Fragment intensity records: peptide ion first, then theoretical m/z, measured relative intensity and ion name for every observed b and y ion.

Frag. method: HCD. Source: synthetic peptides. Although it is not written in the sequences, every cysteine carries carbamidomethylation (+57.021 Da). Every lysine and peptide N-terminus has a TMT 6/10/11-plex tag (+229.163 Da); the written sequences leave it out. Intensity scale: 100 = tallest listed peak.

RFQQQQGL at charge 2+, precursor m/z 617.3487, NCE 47
132.102:75.4 = y_1
189.123:41.5 = y_2
386.271:52.3 = b_1
395.232:64.6 = b_4++
459.261:56.9 = b_5++
523.291:18.5 = b_6++
533.340:100.0 = b_2
661.398:90.8 = b_3
789.457:56.9 = b_4
917.515:18.5 = b_5

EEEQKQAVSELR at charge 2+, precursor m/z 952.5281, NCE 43
175.119:95.0 = y_1
288.203:100.0 = y_2
359.213:56.0 = b_1
417.246:6.0 = y_3
488.255:42.0 = b_2
504.278:16.0 = y_4
603.346:10.0 = y_5
615.840:26.0 = b_6++
617.298:36.0 = b_3
644.383:3.0 = y_9++
651.359:22.0 = b_7++
674.383:15.0 = y_6
700.893:12.0 = b_8++
708.904:4.0 = y_10++
744.409:10.0 = b_9++
745.357:26.0 = b_4
773.425:3.0 = y_11++
802.442:10.0 = y_7
808.930:4.0 = b_10++
865.472:4.0 = b_11++
1102.615:7.0 = b_5
1159.700:4.0 = y_8
1230.673:7.0 = b_6
1287.758:4.0 = y_9
1301.710:3.0 = b_7
1400.779:2.0 = b_8
1416.801:3.0 = y_10
1545.843:2.0 = y_11

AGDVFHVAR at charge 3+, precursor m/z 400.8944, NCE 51
120.081:92.9 = imm. F
175.119:43.9 = y_1
241.645:3.1 = y_4++
246.156:15.3 = y_2
301.207:17.3 = b_1
345.224:18.4 = y_3
358.229:21.4 = b_2
473.256:100.0 = b_3
482.283:5.1 = y_4
572.324:2.0 = b_4

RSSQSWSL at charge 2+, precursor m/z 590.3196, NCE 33
132.102:17.0 = y_1
219.134:56.0 = y_2
344.701:11.0 = b_4++
386.271:8.0 = b_1
388.217:36.0 = b_5++
405.213:9.0 = y_3
481.256:69.0 = b_6++
524.772:100.0 = b_7++
560.335:7.0 = b_3
688.394:12.0 = b_4
775.426:32.0 = b_5
961.505:23.0 = b_6
1048.537:8.0 = b_7

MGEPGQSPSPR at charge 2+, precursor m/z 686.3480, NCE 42
175.119:20.0 = y_1
272.172:28.0 = y_2
359.204:3.0 = y_3
361.211:36.0 = b_1
413.214:1.0 = y_8++
418.232:31.0 = b_2
456.257:27.0 = y_4
543.289:12.0 = y_5
547.275:100.0 = b_3
644.328:4.0 = b_4
671.347:12.0 = y_6
701.349:16.0 = b_5
728.369:4.0 = y_7
825.421:76.0 = y_8
829.408:22.0 = b_6
916.440:15.0 = b_7
954.464:3.0 = y_9
1011.485:18.0 = y_10
1100.524:4.0 = b_9

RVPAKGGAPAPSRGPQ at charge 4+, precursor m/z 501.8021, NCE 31
147.076:1.0 = y_1
193.639:2.0 = b_1++
243.174:2.0 = b_2++
244.129:4.0 = y_2
301.151:3.0 = y_3
321.172:38.0 = y_6++
356.574:2.0 = b_6+++
375.582:3.0 = b_7+++
399.261:22.0 = b_8+++
405.217:12.0 = y_8++
431.612:28.0 = b_9+++
455.291:100.0 = b_10+++
457.252:1.0 = y_4
487.642:2.0 = b_11+++
505.847:1.0 = b_5++
516.652:3.0 = b_12+++
544.284:8.0 = y_5
562.869:5.0 = b_7++
568.686:4.0 = b_13+++
587.693:3.0 = b_14+++
598.387:32.0 = b_8++
641.337:60.0 = y_6
646.914:2.0 = b_9++
682.432:23.0 = b_10++
712.374:7.0 = y_7
760.431:4.0 = y_14++
809.426:10.0 = y_8

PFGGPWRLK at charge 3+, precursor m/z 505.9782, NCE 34
245.184:6.0 = y_2++
323.234:5.0 = y_3++
376.276:84.0 = y_1
464.800:6.0 = y_5++
474.291:13.0 = b_2
489.360:91.0 = y_2
493.311:6.0 = y_6++
514.287:60.0 = b_7++
521.822:17.0 = y_7++
531.313:14.0 = b_3
570.829:9.0 = b_8++
588.334:100.0 = b_4
595.356:22.0 = y_8++
685.387:4.0 = b_5
871.466:9.0 = b_6

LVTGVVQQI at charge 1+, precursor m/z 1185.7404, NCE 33
260.160:4.0 = y_2
343.254:40.0 = b_1
388.219:3.0 = y_3
442.323:49.0 = b_2
487.287:1.0 = y_4
543.370:33.0 = b_3
600.392:58.0 = b_4
699.460:100.0 = b_5
744.425:1.0 = y_7
798.529:66.0 = b_6
926.587:38.0 = b_7
1054.646:18.0 = b_8

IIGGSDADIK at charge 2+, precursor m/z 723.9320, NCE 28
343.254:60.0 = b_1
376.276:23.0 = y_1
456.338:34.0 = b_2
489.360:100.0 = y_2
513.360:7.0 = b_3
552.809:3.0 = y_9++
570.381:4.0 = b_4
604.387:4.0 = y_3
657.413:4.0 = b_5
675.424:36.0 = y_4
772.440:35.0 = b_6
790.451:4.0 = y_5
843.477:6.0 = b_7
877.483:3.0 = y_6
934.504:6.0 = y_7
958.504:54.0 = b_8
991.526:21.0 = y_8
1071.588:7.0 = b_9
1104.610:27.0 = y_9

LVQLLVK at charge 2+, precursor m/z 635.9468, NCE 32
343.254:100.0 = b_1
376.276:95.0 = y_1
442.323:67.0 = b_2
475.344:49.0 = y_2
570.381:51.0 = b_3
588.428:62.0 = y_3
683.465:46.0 = b_4
701.512:43.0 = y_4
796.549:49.0 = b_5
829.571:65.0 = y_5
895.618:43.0 = b_6
928.639:86.0 = y_6

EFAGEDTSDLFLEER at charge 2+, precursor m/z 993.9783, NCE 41
175.119:77.0 = y_1
304.162:64.0 = y_2
359.213:100.0 = b_1
433.204:10.0 = y_3
506.281:51.0 = b_2
546.288:10.0 = y_4
577.318:36.0 = b_3
634.340:22.0 = b_4
693.357:11.0 = y_5
763.382:26.0 = b_5
806.441:86.0 = y_6
878.409:43.0 = b_6
921.468:5.0 = y_7
979.457:6.0 = b_7
1008.500:6.0 = y_8
1066.489:5.0 = b_8
1109.547:29.0 = y_9
1181.516:52.0 = b_9
1224.574:7.0 = y_10
1294.600:6.0 = b_10
1353.617:2.0 = y_11
1410.638:6.0 = y_12
1441.668:3.0 = b_11
1481.675:6.0 = y_13
1628.744:4.0 = y_14

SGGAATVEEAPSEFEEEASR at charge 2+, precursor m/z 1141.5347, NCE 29
175.119:16.0 = y_1
262.151:5.0 = y_2
317.202:20.0 = b_1
333.188:30.0 = y_3
374.224:10.0 = b_2
431.245:18.0 = b_3
462.231:24.0 = y_4
502.282:37.0 = b_4
573.319:53.0 = b_5
591.273:25.0 = y_5
674.367:53.0 = b_6
720.316:6.0 = y_6
773.435:46.0 = b_7
867.384:29.0 = y_7
902.478:54.0 = b_8
996.427:7.0 = y_8
1031.521:82.0 = b_9
1102.558:100.0 = b_10
1180.512:100.0 = y_10
1251.549:66.0 = y_11
1286.643:5.0 = b_12
1380.591:41.0 = y_12
1415.685:16.0 = b_13
1509.634:49.0 = y_13
1562.754:5.0 = b_14
1608.702:29.0 = y_14
1691.796:10.0 = b_15
1709.750:29.0 = y_15
1780.787:18.0 = y_16
1820.839:8.0 = b_16
1851.824:5.0 = y_17
1949.881:7.0 = b_17
1965.867:8.0 = y_19

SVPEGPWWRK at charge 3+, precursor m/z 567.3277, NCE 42
266.692:1.0 = y_2++
317.202:77.0 = b_1
359.732:4.0 = y_3++
376.276:57.0 = y_1
416.271:100.0 = b_2
501.298:4.0 = y_5++
513.323:3.0 = b_3
529.808:64.0 = y_6++
532.377:3.0 = y_2
594.330:4.0 = y_7++
642.366:36.0 = b_4
642.856:61.0 = y_8++
662.854:3.0 = b_9++
692.390:12.0 = y_9++
699.387:56.0 = b_5
718.456:3.0 = y_3
982.520:5.0 = b_7
1058.610:6.0 = y_6
1284.705:15.0 = y_8